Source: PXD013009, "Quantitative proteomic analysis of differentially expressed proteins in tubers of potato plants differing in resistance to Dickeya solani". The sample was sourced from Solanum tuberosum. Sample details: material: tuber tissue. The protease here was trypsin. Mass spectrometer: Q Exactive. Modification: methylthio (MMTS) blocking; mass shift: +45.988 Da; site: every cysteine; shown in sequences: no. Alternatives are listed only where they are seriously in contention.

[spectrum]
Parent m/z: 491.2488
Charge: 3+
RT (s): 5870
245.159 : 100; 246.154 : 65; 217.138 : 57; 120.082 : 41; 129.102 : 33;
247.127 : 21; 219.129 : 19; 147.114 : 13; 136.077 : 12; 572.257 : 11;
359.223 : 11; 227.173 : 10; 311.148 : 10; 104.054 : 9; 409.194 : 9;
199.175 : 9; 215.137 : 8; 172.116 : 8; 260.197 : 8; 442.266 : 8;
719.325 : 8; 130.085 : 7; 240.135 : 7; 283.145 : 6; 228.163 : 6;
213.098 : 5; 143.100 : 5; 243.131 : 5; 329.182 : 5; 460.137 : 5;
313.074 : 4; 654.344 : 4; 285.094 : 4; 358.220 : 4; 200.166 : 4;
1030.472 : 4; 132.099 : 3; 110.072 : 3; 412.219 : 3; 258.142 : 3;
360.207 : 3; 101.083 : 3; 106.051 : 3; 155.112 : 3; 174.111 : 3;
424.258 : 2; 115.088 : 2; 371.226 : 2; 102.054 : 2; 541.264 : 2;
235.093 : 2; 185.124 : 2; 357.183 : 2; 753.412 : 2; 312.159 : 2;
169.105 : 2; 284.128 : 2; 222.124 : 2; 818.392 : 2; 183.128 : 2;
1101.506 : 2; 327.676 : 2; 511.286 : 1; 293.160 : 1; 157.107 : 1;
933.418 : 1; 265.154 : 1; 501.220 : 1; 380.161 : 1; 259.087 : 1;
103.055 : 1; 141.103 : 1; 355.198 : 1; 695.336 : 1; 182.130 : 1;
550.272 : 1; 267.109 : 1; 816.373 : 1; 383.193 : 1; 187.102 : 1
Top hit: LEKAPDVFYCLK
Confidence: almost certain, 99%
Modified residues: only the fixed ones | Molecular formula: C68H106N14O18S2 | Error: -0.4 ppm | Explained intensity: 32% | Backbone bonds with an ion: 10 of 11 | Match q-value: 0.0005
Ions assigned:
* 102.054 = Imm-E
* 120.082 = Imm-F
* 129.102 = y1-H2O
* 130.085 = y1-NH3
* 136.077 = Imm-Y
* 147.114 = y1
* 215.137 = a2
* 243.131 = b2
* 260.197 = y2
* 327.676 = b6++
* 329.182 = internal EKA
* 371.226 = b3
* 383.193 = internal APDV
* 409.194 = y3
* 412.219 = internal KAPD
* 424.258 = b4-H2O
* 442.266 = b4
* 460.137 = internal FYC
* 572.257 = y4
* 654.344 = b6
* 719.325 = y5
* 753.412 = b7
* 818.392 = y6
* 933.418 = y7
* 1030.472 = y8
* 1101.506 = y9